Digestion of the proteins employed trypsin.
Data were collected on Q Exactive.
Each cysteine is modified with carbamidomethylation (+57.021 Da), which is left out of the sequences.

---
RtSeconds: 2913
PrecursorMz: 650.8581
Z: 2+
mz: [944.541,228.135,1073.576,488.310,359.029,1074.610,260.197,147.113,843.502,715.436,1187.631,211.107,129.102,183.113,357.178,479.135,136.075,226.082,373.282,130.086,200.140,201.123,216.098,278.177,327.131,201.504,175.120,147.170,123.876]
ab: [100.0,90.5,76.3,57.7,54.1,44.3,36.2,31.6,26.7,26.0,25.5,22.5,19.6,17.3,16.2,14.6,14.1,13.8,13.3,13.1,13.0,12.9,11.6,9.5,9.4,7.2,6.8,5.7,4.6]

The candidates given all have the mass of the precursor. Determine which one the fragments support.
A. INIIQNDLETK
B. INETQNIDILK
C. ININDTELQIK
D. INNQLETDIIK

Candidate B.

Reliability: 0.99
Assigned peaks: 129.102 y1-H2O, 130.086 y1-NH3, 147.113 y1, 200.140 a2, 211.107 b2-NH3, 228.135 b2, 260.197 y2, 357.178 b3, 373.282 y3, 488.310 y4, 715.436 y6, 843.502 y7, 944.541 y8, 1073.576 y9, 1187.631 y10